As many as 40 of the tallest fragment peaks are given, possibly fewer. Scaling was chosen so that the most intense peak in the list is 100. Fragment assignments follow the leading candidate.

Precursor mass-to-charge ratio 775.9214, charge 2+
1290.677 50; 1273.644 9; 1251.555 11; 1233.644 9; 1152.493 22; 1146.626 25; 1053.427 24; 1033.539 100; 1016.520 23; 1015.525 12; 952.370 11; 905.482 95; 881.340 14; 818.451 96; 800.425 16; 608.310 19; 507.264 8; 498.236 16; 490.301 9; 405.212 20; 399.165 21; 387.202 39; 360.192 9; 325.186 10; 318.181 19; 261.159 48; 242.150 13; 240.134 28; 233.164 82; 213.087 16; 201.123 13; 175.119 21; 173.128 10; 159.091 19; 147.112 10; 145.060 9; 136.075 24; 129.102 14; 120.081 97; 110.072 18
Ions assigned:
120.081 → imm(F)
145.060 → GS internal
173.128 → SI-CO internal
175.119 → y1
201.123 → SI internal
233.164 → a2
242.150 → IQ internal
261.159 → b2
318.181 → b3
387.202 → b4-H2O
405.212 → b4
507.264 → y4
608.310 → y5
818.451 → y7
905.482 → y8
1015.525 → y9-H2O
1016.520 → y9-NH3
1033.539 → y9
1146.626 → y10
1233.644 → y11
1273.644 → y12-NH3
1290.677 → y12
Rank 1: FLGSIQSPITNFAR
Confidence in the match: 0.99
Modified residues: none
Monoisotopic mass: 1549.8253 Da
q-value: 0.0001
Observed mass: 1549.828 Da
Order taken from the database: F1-L2, P8-I9, N11-A13

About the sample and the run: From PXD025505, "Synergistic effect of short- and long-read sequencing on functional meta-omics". Experimental condition: organism: human gut metagenome; material: feces; clinical group: healthy; extract: protein fraction from sequential DNA/RNA/protein extraction, in-gel tryptic digest. The peptides come from proteins digested with trypsin. Instrument: Q Exactive HF.